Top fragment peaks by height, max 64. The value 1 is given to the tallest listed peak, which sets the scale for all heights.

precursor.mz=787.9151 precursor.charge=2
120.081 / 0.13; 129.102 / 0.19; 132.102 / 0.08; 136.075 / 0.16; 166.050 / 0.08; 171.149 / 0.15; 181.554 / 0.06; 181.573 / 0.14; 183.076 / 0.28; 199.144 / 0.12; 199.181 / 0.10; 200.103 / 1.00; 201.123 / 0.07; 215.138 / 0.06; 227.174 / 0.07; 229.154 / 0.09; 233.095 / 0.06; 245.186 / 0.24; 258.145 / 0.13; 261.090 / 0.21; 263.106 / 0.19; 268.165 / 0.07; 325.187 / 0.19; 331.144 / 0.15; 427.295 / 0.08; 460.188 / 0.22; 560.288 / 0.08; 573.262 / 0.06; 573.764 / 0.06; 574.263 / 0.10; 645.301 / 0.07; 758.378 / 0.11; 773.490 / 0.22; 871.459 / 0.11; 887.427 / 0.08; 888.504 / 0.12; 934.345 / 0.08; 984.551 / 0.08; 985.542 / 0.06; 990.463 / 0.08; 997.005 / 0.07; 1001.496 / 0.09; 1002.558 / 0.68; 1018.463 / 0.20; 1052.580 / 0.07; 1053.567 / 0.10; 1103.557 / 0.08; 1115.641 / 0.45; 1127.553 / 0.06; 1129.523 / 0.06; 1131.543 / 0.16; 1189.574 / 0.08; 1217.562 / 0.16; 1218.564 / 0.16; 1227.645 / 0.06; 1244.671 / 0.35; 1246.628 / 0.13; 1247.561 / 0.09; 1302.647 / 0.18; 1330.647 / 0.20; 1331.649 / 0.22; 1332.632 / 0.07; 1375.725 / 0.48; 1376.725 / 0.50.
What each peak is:
132.102 y1
183.076 b2-NH3
200.103 b2
227.174 y2-H2O
233.095 internal ME-CO
245.186 y2
261.090 internal ME
331.144 b3
460.188 b4
573.262 b5
573.764 b10++
773.490 y7
888.504 y8
984.551 y9-H2O
985.542 y9-NH3
1002.558 y9
1115.641 y10
1217.562 b11
1218.564 b11 iso1
1227.645 y11-NH3
1244.671 y11
1302.647 a12
1330.647 b12
1331.649 b12 iso1
1375.725 y12
1376.725 y12 iso1
Proposed peptides:
* AQMEINDSTRAILL, high, 99%
Modifications: none | Elemental formula: C66H115N19O23S | Calculated monoisotopic mass: 1573.8134 Da | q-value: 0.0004 | Source protein: Neurobeachin (NBEA, Q8NFP9) | Residues: 2857-2870 | Neutral mass: 1573.816 Da | Residues whose order the peaks leave open: A1-Q2, S8-R10

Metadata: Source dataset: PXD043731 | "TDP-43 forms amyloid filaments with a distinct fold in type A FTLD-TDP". Sampled organism(s): Homo sapiens. The peptides result from digestion with chymotrypsin. Setup: Orbitrap Eclipse, HCD.